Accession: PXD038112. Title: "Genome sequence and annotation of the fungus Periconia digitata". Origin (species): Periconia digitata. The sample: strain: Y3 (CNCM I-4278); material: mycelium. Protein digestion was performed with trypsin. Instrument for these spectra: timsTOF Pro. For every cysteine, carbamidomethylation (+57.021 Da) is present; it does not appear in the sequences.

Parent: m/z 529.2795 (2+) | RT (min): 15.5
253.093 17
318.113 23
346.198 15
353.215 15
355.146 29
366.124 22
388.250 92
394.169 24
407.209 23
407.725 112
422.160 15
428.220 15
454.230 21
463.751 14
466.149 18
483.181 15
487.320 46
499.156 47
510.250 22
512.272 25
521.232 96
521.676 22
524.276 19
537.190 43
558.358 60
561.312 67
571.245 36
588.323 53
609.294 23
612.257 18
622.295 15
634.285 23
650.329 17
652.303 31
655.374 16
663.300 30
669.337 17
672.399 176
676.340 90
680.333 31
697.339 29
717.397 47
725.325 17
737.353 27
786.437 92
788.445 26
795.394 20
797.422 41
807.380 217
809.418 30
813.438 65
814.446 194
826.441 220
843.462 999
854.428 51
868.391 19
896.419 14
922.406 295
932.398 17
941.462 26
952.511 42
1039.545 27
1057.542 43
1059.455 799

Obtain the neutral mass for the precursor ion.
Taking the proton mass 1.00728 off the m/z and then multiplying by 2 gives 1056.544 Da.

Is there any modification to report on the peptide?
None to report.

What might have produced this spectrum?
DVGNNAVGLAK
Match confidence: firm
Competing matches: none

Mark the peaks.
843.462 [y9], 826.441 [y9-NH3], 672.399 [y7], 786.437 [y8], 388.250 [y4], 558.358 [y6], 487.320 [y5], 571.245 [b6], 652.303 [b7-H2O], 655.374 [y7-NH3], 483.181 [b5-NH3]

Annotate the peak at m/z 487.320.
The identity of the m/z 487.320 peak is y5: the last 5 residues (VGLAK), charge 1+.